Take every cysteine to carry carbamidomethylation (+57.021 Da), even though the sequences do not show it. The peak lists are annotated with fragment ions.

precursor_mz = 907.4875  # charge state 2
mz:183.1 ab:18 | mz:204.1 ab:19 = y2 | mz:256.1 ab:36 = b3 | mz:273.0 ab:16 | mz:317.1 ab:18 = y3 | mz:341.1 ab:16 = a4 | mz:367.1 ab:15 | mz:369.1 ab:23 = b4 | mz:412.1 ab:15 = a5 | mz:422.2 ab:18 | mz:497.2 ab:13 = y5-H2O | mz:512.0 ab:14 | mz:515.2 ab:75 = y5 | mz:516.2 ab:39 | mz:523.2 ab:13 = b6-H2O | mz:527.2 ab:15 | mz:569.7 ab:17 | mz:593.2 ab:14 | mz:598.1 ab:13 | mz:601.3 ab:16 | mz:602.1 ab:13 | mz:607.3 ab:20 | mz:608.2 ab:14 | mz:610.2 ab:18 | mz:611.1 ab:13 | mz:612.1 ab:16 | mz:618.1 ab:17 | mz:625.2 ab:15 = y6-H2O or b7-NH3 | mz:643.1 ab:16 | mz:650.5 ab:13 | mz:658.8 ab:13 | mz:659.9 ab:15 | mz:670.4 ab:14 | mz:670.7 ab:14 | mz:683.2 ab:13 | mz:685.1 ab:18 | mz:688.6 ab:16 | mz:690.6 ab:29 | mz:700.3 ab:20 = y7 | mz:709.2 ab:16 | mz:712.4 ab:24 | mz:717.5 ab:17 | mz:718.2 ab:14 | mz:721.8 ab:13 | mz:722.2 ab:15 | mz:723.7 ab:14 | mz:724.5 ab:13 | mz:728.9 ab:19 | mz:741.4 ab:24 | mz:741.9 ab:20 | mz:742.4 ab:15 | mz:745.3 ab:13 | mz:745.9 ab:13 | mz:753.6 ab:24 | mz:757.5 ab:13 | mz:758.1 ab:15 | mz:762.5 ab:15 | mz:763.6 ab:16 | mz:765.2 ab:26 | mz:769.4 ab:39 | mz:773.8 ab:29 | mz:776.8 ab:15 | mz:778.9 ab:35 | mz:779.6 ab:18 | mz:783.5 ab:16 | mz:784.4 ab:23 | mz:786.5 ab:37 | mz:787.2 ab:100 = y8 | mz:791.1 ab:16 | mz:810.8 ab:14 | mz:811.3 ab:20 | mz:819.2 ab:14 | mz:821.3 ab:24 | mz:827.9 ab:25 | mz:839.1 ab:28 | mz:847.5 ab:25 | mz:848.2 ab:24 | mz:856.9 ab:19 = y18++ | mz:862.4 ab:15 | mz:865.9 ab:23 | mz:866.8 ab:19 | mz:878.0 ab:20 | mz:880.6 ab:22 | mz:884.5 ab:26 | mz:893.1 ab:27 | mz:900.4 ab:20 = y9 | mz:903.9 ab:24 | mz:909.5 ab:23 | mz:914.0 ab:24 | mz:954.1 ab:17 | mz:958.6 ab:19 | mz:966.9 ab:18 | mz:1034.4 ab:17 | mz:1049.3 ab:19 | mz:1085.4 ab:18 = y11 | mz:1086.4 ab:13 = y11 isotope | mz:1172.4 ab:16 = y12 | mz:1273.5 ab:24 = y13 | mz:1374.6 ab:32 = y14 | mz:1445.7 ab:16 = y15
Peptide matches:
#1 TGPLATTSANISGQPTLGK | firm, 99%
Formula: C77H132N22O28; Precursor error: +1.3 ppm; Explained intensity: 26%; Protein: L-threonylcarbamoyladenylate synthase (Tery_1643, Q115A7); Residues: 126-144; Observed mass: 1812.960 Da; Residues the ladder does not order: G2-P3, A9-N10, G13-Q14, P15-T16, G18-K19

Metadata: Sample source (organism): Trichodesmium erythraeum IMS101. Experimental condition: strain: IMS101. Cleavage enzyme: trypsin. Measurements were performed with Orbitrap Fusion as the instrument. Low-resolution MS/MS; allow 0.5 m/z on fragment masses.